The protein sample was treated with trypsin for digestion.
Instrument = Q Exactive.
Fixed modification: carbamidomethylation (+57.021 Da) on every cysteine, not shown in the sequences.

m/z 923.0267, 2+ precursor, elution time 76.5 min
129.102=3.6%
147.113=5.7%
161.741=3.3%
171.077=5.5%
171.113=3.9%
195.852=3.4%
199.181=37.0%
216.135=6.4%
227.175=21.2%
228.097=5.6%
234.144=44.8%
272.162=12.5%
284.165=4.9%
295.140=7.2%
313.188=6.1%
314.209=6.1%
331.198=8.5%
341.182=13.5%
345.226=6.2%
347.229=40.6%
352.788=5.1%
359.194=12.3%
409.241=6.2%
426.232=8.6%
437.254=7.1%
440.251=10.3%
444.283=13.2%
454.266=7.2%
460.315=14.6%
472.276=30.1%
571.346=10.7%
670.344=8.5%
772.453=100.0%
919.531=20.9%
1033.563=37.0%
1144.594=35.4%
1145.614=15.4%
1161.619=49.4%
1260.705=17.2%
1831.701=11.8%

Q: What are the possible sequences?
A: LLSTGLVQNFPNTIISK 0.99

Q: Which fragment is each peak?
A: 772.45: y7, 1161.62: y10, 234.14: y2, 347.23: y3, 199.18: a2, 1033.56: y9, 1144.59: y10-NH3, 472.28: b5, 227.18: b2, 919.53: y8, 1260.71: y11, 460.32: y4, 444.28: a5, 272.16: TGL internal, 359.19: LSTG internal, 426.23: PNTI internal, 454.27: b5-H2O, 216.14: y2-H2O, 314.21: b3, 147.11: y1, 171.11: GL internal, 129.10: y1-H2O

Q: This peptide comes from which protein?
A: Merozoite surface protein 1 (MSP1, Q8I0U8), residues 1580 to 1596.